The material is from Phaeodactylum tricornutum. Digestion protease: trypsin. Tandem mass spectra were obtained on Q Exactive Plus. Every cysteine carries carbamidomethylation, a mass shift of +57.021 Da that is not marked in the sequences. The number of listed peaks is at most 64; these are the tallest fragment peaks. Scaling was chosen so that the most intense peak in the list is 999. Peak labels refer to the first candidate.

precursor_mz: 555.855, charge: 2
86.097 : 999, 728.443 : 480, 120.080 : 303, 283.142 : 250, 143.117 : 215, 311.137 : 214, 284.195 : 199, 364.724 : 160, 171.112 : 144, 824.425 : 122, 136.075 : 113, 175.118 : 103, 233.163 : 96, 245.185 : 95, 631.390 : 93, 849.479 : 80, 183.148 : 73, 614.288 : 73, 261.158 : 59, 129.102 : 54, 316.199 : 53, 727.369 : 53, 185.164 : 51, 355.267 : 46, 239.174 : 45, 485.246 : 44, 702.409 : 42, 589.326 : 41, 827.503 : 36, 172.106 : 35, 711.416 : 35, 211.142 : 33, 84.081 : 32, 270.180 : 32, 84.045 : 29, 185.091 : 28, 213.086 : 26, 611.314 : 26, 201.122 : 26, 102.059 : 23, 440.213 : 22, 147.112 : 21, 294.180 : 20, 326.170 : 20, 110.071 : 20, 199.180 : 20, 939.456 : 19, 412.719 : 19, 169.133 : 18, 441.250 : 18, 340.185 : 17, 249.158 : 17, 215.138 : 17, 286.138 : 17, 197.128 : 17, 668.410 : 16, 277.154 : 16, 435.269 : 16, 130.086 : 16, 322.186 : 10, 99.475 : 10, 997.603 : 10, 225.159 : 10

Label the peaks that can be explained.
175.118 = y1, 435.269 = y3, 631.390 = y5, 316.199 = y5^2+, 728.443 = y6, 364.724 = y6^2+, 827.503 = y7, 171.112 = b2, 284.195 = b3, 711.416 = y6-NH3, 143.117 = a2, 169.133 = int. VP-CO, 197.128 = int. VP, 233.163 = int. FI-CO, 261.158 = int. FI, 270.180 = int. GLV, 294.180 = int. VPP, 441.250 = int. PPVF, 86.097 = imm L/I, 120.080 = imm F

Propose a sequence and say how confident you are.
#1 LGLVPPVFIR | 0.99